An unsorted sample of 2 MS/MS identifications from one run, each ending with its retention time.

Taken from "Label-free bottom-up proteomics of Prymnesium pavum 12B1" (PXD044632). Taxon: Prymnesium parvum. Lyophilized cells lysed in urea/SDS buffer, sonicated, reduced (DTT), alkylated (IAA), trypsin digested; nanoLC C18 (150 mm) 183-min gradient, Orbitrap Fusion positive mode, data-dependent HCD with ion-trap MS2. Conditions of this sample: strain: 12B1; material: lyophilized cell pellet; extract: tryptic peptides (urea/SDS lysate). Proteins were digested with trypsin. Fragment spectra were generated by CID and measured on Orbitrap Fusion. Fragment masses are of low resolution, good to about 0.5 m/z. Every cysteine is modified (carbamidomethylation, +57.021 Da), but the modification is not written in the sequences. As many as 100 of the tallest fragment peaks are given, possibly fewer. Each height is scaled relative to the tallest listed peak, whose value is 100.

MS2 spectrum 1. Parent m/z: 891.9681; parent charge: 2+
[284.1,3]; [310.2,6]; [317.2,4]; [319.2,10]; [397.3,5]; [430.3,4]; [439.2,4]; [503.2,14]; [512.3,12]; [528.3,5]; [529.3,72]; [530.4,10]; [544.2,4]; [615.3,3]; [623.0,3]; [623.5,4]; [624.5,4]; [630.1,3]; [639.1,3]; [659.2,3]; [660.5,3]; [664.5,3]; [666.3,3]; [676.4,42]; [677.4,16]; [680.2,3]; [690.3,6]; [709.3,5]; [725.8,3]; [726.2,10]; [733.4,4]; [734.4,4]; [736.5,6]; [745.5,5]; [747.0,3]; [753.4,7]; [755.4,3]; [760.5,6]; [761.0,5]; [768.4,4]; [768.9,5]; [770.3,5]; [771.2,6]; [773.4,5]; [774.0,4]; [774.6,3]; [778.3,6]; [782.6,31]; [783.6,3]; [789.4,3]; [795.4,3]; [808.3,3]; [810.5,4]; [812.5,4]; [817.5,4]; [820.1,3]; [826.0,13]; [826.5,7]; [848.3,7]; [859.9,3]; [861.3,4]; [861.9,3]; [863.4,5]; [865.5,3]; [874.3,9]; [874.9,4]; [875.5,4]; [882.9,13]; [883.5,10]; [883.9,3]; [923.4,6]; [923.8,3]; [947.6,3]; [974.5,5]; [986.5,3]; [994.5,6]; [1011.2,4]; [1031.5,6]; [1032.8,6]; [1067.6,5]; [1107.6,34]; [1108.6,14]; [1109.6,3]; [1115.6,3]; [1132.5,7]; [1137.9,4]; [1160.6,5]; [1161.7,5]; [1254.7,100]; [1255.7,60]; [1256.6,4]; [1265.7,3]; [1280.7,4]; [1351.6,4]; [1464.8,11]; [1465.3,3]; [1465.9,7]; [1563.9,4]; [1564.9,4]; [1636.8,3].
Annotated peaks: [(319.2, "y3+ +VSN"), (529.3, "y5+ +PI"), (676.4, "y6+ +F"), (789.4, "y7+ +L"), (1160.6, "y11+"), (439.2, "b4+"), (623.5, "b6+ +AL"), (923.4, "b9+ +GQD"), (994.5, "b10+ +A"), (1107.6, "b11+ +L"), (1254.7, "b12+ +F"), (1464.8, "b14+ +PI"), (1563.9, "b15+ +V"), (782.6, "b15++"), (826.0, "b16++ +S"), (512.3, "y5-NH3+"), (1564.9, "y15-H2O+"), (310.2, "a3+"), (882.9, "precursor-H2O++"), (530.4, "y5+ isotope"), (677.4, "y6+ isotope"), (1108.6, "b11+ isotope"), (1255.7, "b12+ isotope")]
Matches:
1. ISHTALGQDALFPIVSN [high]
RT: 98.5 min

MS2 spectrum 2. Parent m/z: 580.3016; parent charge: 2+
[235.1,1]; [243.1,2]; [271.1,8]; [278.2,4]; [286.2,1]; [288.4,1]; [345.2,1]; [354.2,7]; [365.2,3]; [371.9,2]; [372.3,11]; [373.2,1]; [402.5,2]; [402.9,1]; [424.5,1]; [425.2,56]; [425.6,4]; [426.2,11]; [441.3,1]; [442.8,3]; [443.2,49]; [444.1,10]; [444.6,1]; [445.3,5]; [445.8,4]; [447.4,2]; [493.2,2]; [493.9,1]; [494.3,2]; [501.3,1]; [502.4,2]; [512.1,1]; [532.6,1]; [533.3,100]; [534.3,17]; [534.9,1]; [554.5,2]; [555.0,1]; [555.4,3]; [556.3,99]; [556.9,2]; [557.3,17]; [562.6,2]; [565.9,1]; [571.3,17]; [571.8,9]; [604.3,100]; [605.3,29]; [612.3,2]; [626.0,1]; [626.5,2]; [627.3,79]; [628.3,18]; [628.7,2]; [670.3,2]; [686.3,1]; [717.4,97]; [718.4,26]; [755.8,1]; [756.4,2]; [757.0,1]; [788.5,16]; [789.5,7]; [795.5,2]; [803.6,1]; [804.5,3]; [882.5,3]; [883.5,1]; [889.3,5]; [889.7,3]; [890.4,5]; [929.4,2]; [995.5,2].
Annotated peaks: [(278.2, "y2+ +MK"), (365.2, "y3+ +S"), (533.3, "y5+ +PA"), (604.3, "y6+ +A"), (717.4, "y7+ +L"), (788.5, "y8+ +A"), (889.3, "y9+ +T"), (271.1, "b2+ +[+27.9949]-EI"), (372.3, "b3+ +T"), (443.2, "b4+ +A"), (556.3, "b5+ +L"), (627.3, "b6+ +A"), (795.5, "b8+ +PA"), (882.5, "b9+ +S"), (354.2, "b3-H2O+"), (425.2, "b4-H2O+"), (571.3, "precursor-H2O++"), (373.2, "b3+ isotope"), (444.1, "b4+ isotope"), (534.3, "y5+ isotope"), (605.3, "y6+ isotope"), (628.3, "b6+ isotope"), (718.4, "y7+ isotope"), (789.5, "y8+ isotope"), (883.5, "b9+ isotope")]
Matches:
1. [+27.9949]-EITALAPASMK [fairly high]
RT: 90.5 min